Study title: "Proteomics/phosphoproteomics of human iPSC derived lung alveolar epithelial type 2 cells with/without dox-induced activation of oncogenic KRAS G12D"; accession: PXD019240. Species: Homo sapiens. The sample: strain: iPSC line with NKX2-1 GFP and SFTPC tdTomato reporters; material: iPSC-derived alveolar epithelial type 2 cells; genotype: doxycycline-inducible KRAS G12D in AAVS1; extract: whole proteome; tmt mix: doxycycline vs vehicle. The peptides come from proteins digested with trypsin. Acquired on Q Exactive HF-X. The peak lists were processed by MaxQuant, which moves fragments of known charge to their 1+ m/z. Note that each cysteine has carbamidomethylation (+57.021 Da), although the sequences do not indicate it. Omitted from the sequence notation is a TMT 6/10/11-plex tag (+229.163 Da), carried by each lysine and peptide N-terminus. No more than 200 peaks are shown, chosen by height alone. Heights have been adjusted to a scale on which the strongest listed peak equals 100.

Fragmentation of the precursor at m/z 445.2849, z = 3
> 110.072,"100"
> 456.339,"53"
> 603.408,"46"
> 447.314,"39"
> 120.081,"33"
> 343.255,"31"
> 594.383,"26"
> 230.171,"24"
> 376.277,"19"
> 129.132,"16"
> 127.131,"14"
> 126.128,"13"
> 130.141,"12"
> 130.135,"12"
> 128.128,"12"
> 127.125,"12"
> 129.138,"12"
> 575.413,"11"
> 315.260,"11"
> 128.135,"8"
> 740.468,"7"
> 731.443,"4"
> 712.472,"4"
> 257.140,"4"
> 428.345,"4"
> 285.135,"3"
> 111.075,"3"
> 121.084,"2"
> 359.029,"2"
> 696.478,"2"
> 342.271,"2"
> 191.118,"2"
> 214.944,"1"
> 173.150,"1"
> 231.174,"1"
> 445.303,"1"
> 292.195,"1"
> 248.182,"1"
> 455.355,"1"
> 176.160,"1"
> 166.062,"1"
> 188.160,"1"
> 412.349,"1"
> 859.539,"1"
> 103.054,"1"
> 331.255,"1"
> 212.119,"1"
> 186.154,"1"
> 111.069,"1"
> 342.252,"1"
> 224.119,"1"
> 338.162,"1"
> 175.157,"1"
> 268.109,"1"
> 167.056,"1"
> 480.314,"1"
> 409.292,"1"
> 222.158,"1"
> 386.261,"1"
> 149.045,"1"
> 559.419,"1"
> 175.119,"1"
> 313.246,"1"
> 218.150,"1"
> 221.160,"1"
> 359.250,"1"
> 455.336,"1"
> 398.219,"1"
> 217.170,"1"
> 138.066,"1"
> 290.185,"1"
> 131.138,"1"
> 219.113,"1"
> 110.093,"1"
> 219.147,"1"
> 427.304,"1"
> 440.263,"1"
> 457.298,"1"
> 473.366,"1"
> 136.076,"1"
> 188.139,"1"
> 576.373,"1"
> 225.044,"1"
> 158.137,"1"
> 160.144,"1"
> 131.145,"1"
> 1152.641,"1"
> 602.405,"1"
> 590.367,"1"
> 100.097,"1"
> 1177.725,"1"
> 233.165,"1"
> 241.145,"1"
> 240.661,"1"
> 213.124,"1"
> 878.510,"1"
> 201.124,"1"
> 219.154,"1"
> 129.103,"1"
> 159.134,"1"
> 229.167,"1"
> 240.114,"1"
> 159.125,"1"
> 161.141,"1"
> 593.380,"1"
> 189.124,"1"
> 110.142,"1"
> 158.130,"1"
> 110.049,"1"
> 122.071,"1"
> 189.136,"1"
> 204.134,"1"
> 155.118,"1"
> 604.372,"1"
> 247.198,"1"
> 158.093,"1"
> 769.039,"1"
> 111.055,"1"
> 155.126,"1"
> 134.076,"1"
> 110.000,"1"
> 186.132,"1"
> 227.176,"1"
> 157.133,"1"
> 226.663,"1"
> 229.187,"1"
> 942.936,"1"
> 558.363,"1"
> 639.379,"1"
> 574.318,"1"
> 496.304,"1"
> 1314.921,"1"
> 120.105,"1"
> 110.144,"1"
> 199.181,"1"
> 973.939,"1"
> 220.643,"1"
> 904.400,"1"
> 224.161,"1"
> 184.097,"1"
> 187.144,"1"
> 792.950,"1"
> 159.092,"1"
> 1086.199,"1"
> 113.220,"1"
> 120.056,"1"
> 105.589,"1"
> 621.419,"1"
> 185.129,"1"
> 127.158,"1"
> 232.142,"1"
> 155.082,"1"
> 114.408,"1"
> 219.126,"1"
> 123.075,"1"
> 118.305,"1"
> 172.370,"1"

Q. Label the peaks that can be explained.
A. 110.072 -> imm(H), 456.339 -> b2, 603.408 -> b3, 447.314 -> y2, 120.081 -> imm(F), 343.255 -> b1, 594.383 -> y3, 230.171 -> intact tag, 376.277 -> y1, 129.132 -> tag reporter, 127.131 -> tag reporter, 126.128 -> tag reporter, 130.141 -> tag reporter, 130.135 -> tag reporter, 128.128 -> tag reporter, 127.125 -> tag reporter, 129.138 -> tag reporter, 575.413 -> a3, 315.260 -> a1, 128.135 -> tag reporter, 740.468 -> b4, 731.443 -> y4, 712.472 -> a4, 257.140 -> internal FH-CO, 428.345 -> a2, 285.135 -> internal FH, 121.084 -> imm(F) iso1, 191.118 -> internal FA-CO, 231.174 -> intact tag iso1, 359.250 -> y1-NH3, 398.219 -> internal LFH, 131.138 -> tag reporter, 219.113 -> internal FA, 576.373 -> y3-H2O, 131.145 -> tag reporter, 878.510 -> y5, 496.304 -> y6++, 224.161 -> y2++

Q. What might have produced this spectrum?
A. ILFHFAK (confidence 0.99)

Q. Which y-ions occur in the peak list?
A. y1, y2, y3, y4, y5 and y6.

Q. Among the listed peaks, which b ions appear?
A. b1, b2, b3 and b4.

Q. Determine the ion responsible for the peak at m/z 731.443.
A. The m/z 731.443 peak is y4, meaning the last 4 residues (HFAK), charge 1+.